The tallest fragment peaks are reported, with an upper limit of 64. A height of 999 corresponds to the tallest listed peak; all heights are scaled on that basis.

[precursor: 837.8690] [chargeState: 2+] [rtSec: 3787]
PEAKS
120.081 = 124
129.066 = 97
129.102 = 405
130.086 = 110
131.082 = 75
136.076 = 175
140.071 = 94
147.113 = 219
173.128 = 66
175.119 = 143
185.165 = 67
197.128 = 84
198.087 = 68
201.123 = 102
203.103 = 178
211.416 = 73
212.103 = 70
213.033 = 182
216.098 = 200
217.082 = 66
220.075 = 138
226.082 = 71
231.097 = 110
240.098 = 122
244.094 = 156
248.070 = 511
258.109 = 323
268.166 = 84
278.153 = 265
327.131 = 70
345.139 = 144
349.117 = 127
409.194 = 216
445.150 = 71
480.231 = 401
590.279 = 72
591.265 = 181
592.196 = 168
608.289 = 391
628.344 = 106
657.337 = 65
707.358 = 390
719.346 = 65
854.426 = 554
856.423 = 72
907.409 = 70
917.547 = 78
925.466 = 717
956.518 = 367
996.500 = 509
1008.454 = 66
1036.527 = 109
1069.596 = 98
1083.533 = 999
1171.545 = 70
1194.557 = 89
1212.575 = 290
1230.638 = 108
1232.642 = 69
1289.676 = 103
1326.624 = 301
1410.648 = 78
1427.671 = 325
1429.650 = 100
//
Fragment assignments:
* 1083.533 = y10
* 925.466 = y8
* 854.426 = y7
* 248.070 = b2
* 996.500 = y9
* 129.102 = y1-H2O
* 480.231 = y4
* 608.289 = y5
* 707.358 = y6
* 1427.671 = y13
* 1326.624 = y12
* 1212.575 = y11
* 278.153 = y2
* 147.113 = y1
* 409.194 = y3
* 216.098 = internal TN
* 591.265 = y5-NH3
* 244.094 = internal NE
* 345.139 = internal TNE
* 220.075 = a2
* 349.117 = b3
* 120.081 = imm F
* 130.086 = y1-NH3
* 1194.557 = y11-H2O
* 1410.648 = y13-NH3
* 226.082 = internal NE-H2O
* 445.150 = b4-H2O
* 327.131 = internal TNE-H2O
* 198.087 = internal TN-H2O
* 217.082 = internal ES
Putative peptide: SC[Carbamidomethyl]TNESAAFVQAMMK
Probability correct: 99%
Next best: nothing close
Mods: carbamidomethylation on C2; Precursor mass error: +1.4 ppm; Bond coverage: 13 of 14; Protein: Carnitine O-palmitoyltransferase 1, muscle isoform (Cpt1b, Q924X2); Neutral mass: 1673.723 Da; Residues the ladder does not order: S1-C2

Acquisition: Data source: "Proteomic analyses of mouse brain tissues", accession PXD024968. The specimen is from Mus musculus. Digestion of the proteins employed trypsin. Mass spectrometer: Q Exactive HF. Fragmentation method: HCD.